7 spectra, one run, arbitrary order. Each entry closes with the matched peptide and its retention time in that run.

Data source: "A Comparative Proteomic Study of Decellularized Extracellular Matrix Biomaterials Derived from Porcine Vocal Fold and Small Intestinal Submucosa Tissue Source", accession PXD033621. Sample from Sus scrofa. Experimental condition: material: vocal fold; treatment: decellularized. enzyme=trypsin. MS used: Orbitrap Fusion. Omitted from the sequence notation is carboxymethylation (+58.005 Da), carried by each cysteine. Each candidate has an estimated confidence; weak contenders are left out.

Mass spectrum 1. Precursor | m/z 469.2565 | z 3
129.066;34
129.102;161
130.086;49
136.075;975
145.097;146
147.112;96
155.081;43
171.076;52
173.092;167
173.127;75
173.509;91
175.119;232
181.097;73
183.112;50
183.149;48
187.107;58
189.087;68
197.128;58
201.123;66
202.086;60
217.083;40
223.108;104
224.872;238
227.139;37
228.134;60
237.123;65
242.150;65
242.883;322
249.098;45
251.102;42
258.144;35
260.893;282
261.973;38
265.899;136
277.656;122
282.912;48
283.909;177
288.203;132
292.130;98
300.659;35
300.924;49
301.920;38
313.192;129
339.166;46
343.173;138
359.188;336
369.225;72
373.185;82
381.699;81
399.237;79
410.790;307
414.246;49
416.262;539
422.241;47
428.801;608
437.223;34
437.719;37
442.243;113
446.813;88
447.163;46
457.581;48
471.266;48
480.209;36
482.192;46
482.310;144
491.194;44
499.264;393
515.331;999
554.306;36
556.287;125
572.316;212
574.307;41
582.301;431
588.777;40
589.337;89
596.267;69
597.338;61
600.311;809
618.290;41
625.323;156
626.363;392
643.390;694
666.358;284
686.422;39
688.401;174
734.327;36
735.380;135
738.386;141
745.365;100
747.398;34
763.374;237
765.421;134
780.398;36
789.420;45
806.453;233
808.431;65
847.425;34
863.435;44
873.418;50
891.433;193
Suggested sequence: RGEVGTYQVQLR
Estimated probability: 0.99
Peak assignments: 175.119 = y_1 | 288.203 = y_2 | 416.262 = y_3 | 515.331 = y_4 | 643.390 = y_5 | 806.453 = y_6 | 343.173 = b_3 | 442.243 = b_4 | 499.264 = b_5 | 600.311 = b_6 | 300.659 = b_6++ | 763.374 = b_7 | 891.433 = b_8 | 399.237 = y_3-NH3 | 626.363 = y_5-NH3 | 789.420 = y_6-NH3 | 582.301 = b_6-H2O | 745.365 = b_7-H2O | 373.185 = b_7-H2O++ | 873.418 = b_8-H2O | 414.246 = a_4 | 471.266 = a_5 | 572.316 = a_6 | 735.380 = a_7 | 863.435 = a_8 | 228.134 = internal QV | 242.150 = internal QL | 258.144 = internal VGT | 292.130 = internal YQ | 136.075 = immonium Y
Recorded at 33.2 min

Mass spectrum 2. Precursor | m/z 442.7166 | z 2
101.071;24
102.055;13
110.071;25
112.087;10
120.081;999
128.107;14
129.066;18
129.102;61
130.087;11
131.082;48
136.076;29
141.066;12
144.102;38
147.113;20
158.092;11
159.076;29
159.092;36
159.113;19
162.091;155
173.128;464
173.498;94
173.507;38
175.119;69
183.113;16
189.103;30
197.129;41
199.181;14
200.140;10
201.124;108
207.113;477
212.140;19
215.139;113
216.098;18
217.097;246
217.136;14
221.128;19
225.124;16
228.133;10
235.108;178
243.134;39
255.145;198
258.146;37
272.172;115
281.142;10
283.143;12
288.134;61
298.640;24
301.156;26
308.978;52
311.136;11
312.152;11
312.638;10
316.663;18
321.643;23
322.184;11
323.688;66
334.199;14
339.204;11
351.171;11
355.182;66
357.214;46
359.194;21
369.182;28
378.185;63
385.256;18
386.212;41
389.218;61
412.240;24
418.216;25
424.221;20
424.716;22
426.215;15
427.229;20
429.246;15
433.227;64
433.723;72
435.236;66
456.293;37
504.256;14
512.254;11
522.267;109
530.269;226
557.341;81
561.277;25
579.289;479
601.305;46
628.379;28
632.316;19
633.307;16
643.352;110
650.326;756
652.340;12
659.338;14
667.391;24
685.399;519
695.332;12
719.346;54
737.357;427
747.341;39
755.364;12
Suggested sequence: FSAGSYPR
Estimated probability: 0.99
Peak assignments: 175.119 = y_1 | 272.172 = y_2 | 435.236 = y_3 | 522.267 = y_4 | 579.289 = y_5 | 650.326 = y_6 | 737.357 = y_7 | 369.182 = y_7++ | 235.108 = b_2 | 158.092 = y_1-NH3 | 255.145 = y_2-NH3 | 504.256 = y_4-H2O | 561.277 = y_5-H2O | 281.142 = y_5-H2O++ | 632.316 = y_6-H2O | 316.663 = y_6-H2O++ | 719.346 = y_7-H2O | 217.097 = b_2-H2O | 288.134 = b_3-H2O | 207.113 = a_2 | 101.071 = internal AG-CO | 129.066 = internal AG | 131.082 = internal SA-CO | 141.066 = internal SA-H2O | 159.076 = internal SA | 216.098 = internal SAG | 112.087 = immonium R-NH3 | 120.081 = immonium F | 136.076 = immonium Y
Apparently also in the isolation window: TVGATALPR (2+, m/z 443.26): 201.124 = b_2 | 258.146 = b_3 | 385.256 = y_3 | 456.293 = y_4 | 557.341 = y_5 | 628.379 = y_6 | 685.399 = y_7
Recorded at 25.4 min

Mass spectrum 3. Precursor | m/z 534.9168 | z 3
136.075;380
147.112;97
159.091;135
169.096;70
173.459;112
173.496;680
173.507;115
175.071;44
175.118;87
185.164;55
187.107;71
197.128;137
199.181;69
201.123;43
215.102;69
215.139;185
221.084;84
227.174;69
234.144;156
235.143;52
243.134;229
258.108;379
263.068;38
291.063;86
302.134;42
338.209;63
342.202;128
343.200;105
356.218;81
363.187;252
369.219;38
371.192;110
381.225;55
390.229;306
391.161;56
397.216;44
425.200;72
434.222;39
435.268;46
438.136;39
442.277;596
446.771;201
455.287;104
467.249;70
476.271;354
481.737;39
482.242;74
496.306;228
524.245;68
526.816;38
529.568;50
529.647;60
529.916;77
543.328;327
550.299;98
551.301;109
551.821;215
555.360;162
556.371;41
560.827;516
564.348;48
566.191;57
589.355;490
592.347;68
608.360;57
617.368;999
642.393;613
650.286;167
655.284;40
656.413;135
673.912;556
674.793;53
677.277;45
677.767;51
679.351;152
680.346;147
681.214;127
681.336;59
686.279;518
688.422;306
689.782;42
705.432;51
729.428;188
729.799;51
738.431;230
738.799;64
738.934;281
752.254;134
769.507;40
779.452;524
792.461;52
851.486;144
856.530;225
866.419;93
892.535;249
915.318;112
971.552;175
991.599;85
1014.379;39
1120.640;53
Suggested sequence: CEFQDAYVLLSEK
Estimated probability: 0.98
Peak assignments: 147.112 = y_1 | 363.187 = y_3 | 476.271 = y_4 | 589.355 = y_5 | 688.422 = y_6 | 851.486 = y_7 | 291.063 = b_2 | 438.136 = b_3 | 566.191 = b_4 | 681.214 = b_5 | 752.254 = b_6 | 915.318 = b_7 | 1014.379 = b_8 | 263.068 = a_2 | 136.075 = immonium Y
Recorded at 103.0 min

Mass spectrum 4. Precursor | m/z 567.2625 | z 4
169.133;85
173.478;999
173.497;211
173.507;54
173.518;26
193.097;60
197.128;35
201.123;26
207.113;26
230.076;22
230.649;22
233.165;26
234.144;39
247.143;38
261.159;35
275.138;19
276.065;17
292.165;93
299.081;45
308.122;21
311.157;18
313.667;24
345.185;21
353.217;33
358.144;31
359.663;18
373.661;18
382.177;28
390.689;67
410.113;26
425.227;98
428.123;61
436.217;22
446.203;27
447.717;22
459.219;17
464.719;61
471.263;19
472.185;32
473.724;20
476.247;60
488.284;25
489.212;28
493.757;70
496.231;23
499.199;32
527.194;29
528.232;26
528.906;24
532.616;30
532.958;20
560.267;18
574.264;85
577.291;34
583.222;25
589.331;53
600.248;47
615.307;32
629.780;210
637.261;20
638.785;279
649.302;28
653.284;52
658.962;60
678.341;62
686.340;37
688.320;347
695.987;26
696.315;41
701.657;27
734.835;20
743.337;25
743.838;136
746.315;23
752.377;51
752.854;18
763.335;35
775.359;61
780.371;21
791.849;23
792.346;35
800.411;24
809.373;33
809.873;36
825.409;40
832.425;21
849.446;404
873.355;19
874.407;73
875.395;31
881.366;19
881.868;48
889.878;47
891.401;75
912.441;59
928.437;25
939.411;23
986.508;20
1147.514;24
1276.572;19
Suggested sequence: YKPVCNQVECHPYLNQSK
Estimated probability: 0.99
Peak assignments: 234.144 = y_2 | 476.247 = y_4 | 589.331 = y_5 | 849.446 = y_7 | 425.227 = y_7++ | 986.508 = y_8 | 493.757 = y_8++ | 1147.514 = y_9 | 574.264 = y_9++ | 1276.572 = y_10 | 638.785 = y_10++ | 688.320 = y_11++ | 459.219 = y_11+++ | 809.373 = y_13++ | 889.878 = y_14++ | 939.411 = y_15++ | 658.962 = y_16+++ | 701.657 = y_17+++ | 292.165 = b_2 | 488.284 = b_4 | 649.302 = b_5 | 763.335 = b_6 | 382.177 = b_6++ | 891.401 = b_7 | 446.203 = b_7++ | 560.267 = b_9++ | 832.425 = y_7-NH3 | 629.780 = y_10-H2O++ | 743.337 = y_12-H2O++ | 743.838 = y_12-NH3++ | 881.366 = y_14-NH3++ | 275.138 = b_2-NH3 | 471.263 = b_4-NH3 | 746.315 = b_6-NH3 | 373.661 = b_6-NH3++ | 169.133 = internal PV-CO | 197.128 = internal PV | 276.065 = internal CN | 299.081 = internal CH | 358.144 = internal PVC | 410.113 = internal ECH-H2O | 428.123 = internal ECH | 472.185 = internal PVCN | 527.194 = internal VECH | 600.248 = internal PVCNQ | 809.873 = y_13++ M+1
Recorded at 36.2 min

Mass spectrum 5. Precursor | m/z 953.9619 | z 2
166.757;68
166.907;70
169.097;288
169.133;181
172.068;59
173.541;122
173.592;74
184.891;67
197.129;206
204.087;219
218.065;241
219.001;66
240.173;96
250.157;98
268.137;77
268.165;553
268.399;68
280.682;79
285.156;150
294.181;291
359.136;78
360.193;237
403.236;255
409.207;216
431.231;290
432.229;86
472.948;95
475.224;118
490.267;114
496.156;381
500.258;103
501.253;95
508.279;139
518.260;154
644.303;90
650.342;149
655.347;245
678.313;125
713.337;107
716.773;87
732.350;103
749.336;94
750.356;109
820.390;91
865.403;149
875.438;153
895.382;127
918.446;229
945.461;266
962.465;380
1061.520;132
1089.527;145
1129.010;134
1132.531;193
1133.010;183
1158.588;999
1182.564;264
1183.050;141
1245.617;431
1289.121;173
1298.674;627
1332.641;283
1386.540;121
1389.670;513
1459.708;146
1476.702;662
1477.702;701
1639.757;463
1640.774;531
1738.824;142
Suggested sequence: APVYSGSSPVSGYFVDFK
Estimated probability: 0.99
Peak assignments: 294.181 = y_2 | 409.207 = y_3 | 508.279 = y_4 | 655.347 = y_5 | 875.438 = y_7 | 962.465 = y_8 | 1061.520 = y_9 | 1158.588 = y_10 | 1245.617 = y_11 | 1332.641 = y_12 | 1389.670 = y_13 | 1476.702 = y_14 | 1639.757 = y_15 | 820.390 = y_15++ | 1738.824 = y_16 | 918.446 = y_17++ | 169.097 = b_2 | 268.165 = b_3 | 431.231 = b_4 | 518.260 = b_5 | 749.336 = b_8 | 945.461 = b_10 | 1089.527 = b_12 | 490.267 = y_4-H2O | 250.157 = b_3-H2O | 500.258 = b_5-H2O | 644.303 = b_7-H2O | 240.173 = a_3 | 403.236 = a_4 | 169.133 = internal PV-CO | 197.129 = internal PV | 360.193 = internal PVY | 1477.702 = y_14 M+1
Recorded at 95.8 min

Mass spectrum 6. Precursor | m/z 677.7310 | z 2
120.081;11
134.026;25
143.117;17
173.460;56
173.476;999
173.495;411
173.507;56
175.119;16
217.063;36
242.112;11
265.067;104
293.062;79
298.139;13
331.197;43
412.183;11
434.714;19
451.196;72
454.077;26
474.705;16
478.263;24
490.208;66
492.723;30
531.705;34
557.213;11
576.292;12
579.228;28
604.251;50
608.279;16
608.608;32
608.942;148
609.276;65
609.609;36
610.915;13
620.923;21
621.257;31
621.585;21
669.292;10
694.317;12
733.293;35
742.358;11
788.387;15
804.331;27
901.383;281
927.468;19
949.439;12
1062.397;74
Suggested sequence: CMCPAENPGCR
Estimated probability: 0.99
Peak assignments: 175.119 = y_1 | 490.208 = y_4 | 604.251 = y_5 | 733.293 = y_6 | 804.331 = y_7 | 901.383 = y_8 | 451.196 = y_8++ | 1062.397 = y_9 | 531.705 = y_9++ | 293.062 = b_2 | 454.077 = b_3 | 134.026 = a_1 | 265.067 = a_2 | 298.139 = internal PAE | 412.183 = internal PAEN
Recorded at 31.1 min

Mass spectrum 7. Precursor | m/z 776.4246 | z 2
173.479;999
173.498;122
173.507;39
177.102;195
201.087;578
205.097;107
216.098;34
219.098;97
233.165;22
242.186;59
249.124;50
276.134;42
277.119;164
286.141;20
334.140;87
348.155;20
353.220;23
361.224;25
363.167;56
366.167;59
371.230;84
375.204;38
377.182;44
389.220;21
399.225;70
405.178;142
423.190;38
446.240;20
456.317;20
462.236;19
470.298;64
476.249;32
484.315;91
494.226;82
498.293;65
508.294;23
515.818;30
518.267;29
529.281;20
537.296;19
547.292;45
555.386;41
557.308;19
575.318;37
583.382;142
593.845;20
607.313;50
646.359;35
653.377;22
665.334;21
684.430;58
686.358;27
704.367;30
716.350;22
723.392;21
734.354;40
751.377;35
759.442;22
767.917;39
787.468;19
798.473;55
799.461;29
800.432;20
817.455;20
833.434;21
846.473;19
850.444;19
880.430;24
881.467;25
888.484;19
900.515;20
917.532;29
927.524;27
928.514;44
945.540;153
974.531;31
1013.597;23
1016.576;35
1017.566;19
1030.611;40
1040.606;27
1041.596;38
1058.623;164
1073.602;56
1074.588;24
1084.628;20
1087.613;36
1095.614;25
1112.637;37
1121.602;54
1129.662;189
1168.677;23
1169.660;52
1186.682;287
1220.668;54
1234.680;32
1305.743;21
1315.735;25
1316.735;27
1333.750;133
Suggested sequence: LKEIVTNFLAGFEA
Estimated probability: 0.99
Peak assignments: 219.098 = y_2 | 366.167 = y_3 | 423.190 = y_4 | 494.226 = y_5 | 607.313 = y_6 | 242.186 = b_2 | 371.230 = b_3 | 484.315 = b_4 | 583.382 = b_5 | 684.430 = b_6 | 798.473 = b_7 | 945.540 = b_8 | 1058.623 = b_9 | 1129.662 = b_10 | 1186.682 = b_11 | 593.845 = b_11++ | 1333.750 = b_12 | 201.087 = y_2-H2O | 348.155 = y_3-H2O | 405.178 = y_4-H2O | 353.220 = b_3-H2O | 927.524 = b_8-H2O | 928.514 = b_8-NH3 | 1040.606 = b_9-H2O | 1041.596 = b_9-NH3 | 1112.637 = b_10-NH3 | 1168.677 = b_11-H2O | 1169.660 = b_11-NH3 | 1315.735 = b_12-H2O | 1316.735 = b_12-NH3 | 723.392 = b_13-NH3++ | 456.317 = a_4 | 555.386 = a_5 | 767.917 = precursor-NH3++ | 177.102 = internal GF-CO | 205.097 = internal GF | 216.098 = internal TN | 249.124 = internal FE-CO | 276.134 = internal AGF | 277.119 = internal FE | 334.140 = internal GFE | 363.167 = internal TNF | 375.204 = internal NFL | 389.220 = internal FLAG | 446.240 = internal NFLA | 462.236 = internal VTNF | 470.298 = internal KEIV | 476.249 = internal TNFL
Recorded at 119.4 min